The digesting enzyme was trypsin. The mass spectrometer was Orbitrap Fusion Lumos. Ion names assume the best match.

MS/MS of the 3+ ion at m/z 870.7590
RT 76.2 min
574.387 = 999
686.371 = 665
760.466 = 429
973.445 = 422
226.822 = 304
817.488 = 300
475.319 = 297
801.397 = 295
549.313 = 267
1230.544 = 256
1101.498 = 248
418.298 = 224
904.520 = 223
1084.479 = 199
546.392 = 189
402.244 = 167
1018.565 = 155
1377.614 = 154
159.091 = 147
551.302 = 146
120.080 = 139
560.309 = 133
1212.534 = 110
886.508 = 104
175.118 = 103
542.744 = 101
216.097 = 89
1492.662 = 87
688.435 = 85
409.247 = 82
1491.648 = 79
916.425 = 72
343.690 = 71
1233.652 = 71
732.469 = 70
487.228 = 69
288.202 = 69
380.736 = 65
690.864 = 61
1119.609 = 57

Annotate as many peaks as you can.
mz,ion
120.080,imm(F)
159.091,imm(W)
175.118,y_1
216.097,int NT
288.202,y_2
343.690,y_5(2+)
402.244,y_3
418.298,b_1
475.319,b_2
487.228,y_8(2+)
542.744,y_9-NH3(2+)
546.392,a_3
549.313,y_4
574.387,b_3
686.371,y_5
732.469,a_4
760.466,b_4
801.397,y_6
817.488,b_5
886.508,b_6-H2O
904.520,b_6
916.425,y_7
973.445,y_8
1018.565,b_7
1084.479,y_9-NH3
1101.498,y_9
1119.609,b_8
1212.534,y_10-H2O
1230.544,y_10
1233.652,b_9
1377.614,y_11
1491.648,y_12
1492.662,y_12 M+1

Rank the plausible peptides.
{"[+304.2071]-LGVWGSNTNFEQGDDHFNLR": "99%"}

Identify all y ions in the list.
y1, y2, y3, y4, y5, y6, y7, y8, y9, y10, y11 and y12.

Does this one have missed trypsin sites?
Zero missed sites.

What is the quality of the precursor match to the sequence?
The deviation from the calculated m/z of 870.7601 is -1.2 ppm.

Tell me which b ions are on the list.
b1, b2, b3, b4, b5, b6, b7, b8 and b9.